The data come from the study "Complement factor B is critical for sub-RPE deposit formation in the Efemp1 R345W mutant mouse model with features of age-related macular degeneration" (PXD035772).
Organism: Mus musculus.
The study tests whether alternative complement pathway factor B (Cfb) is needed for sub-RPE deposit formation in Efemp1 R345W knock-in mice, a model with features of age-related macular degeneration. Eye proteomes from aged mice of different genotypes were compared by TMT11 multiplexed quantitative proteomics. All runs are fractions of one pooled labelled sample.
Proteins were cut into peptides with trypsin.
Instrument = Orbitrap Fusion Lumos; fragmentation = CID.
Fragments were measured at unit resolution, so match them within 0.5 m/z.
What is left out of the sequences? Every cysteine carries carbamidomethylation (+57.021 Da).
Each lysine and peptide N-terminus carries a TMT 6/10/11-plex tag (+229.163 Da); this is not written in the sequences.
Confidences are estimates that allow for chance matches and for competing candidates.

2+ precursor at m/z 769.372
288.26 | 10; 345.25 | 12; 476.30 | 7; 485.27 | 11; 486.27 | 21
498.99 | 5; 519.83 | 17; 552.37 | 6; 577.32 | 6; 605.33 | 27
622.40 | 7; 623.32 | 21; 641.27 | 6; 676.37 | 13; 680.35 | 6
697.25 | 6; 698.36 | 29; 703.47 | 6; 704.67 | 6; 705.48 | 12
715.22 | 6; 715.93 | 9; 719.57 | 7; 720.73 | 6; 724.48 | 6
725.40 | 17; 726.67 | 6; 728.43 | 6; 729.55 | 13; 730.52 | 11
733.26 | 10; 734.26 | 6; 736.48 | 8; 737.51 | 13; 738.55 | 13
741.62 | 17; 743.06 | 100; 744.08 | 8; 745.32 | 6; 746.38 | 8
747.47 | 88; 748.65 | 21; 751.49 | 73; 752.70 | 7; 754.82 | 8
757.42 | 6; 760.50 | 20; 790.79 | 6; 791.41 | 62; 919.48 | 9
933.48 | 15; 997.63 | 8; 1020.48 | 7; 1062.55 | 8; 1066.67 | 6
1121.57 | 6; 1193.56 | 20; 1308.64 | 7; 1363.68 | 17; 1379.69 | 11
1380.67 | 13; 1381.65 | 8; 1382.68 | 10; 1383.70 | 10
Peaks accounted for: 747.47 (y_6), 933.48 (y_8), 1062.55 (y_9), 1193.56 (y_10), 345.25 (b_1), 476.30 (b_2), 605.33 (b_3), 676.37 (b_4), 791.41 (b_5), 919.48 (b_6), 1020.48 (b_7), 1121.57 (b_8), 1363.68 (b_10), 577.32 (a_3), 760.50 (precursor-18^2), 748.65 (y_6 13C)
Leading candidate: DMEADQTTLER (prob. 99%)
PTMs: only the fixed ones
Formula: C59[13C]4H105N16[15N]O25S
Calculated monoisotopic mass: 1536.7293 Da
Intensity explained: 35%
Cleavages seen: 9 of 10
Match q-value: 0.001
Protein: ATP-binding cassette sub-family C member 9 (Abcc9, P70170)
Protein positions: 921-931
Species: Mus musculus
Precursor neutral mass: 1536.729 Da